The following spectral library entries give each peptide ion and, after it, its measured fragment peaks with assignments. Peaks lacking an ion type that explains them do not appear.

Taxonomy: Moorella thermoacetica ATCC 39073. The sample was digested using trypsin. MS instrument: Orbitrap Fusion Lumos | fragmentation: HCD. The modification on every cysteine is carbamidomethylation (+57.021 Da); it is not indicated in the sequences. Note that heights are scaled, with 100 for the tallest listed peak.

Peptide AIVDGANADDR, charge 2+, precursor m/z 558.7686
157.109	5	y1-H2O
157.134	25	a2
158.093	14	y1-NH3
175.119	100	y1
185.129	19	b2
290.146	10	y2
590.253	4	y5
718.313	10	y7
833.341	26	y8
932.412	10	y9
Match confidence: secure

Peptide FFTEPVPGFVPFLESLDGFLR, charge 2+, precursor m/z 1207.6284
120.081	23	immonium F
155.082	8	PG internal
169.134	17	PV-CO internal
175.118	8	y1
197.129	11	PV internal
217.132	5	PF-CO internal
245.129	5	PF internal
249.123	4	FT internal
267.150	26	a2
295.144	27	b2
302.150	30	PGF internal
326.172	4	EPV internal
328.150	10	TEP internal
344.195	6	FVP internal
378.181	23	b3-H2O
396.192	13	b3
401.219	20	VPGF internal
487.253	4	PFLE internal
492.293	70	y4
498.272	5	PVPGF internal
507.220	12	b4-H2O
525.233	7	b4
597.336	4	PVPGFV internal
604.278	6	b5-H2O
607.311	4	y5
703.345	5	b6-H2O
721.367	5	b6
807.438	15	y7
847.448	6	y15²⁺
936.471	11	y8
1049.557	5	y9
1196.628	4	y10
1276.654	5	y11-NH3
1293.685	96	y11
1392.758	19	y12
1539.797	5	y13
1596.839	8	y14
1675.855	4	y15-H2O
1676.847	4	b15-H2O
1693.897	100	y15
1890.038	27	y17
Match confidence: secure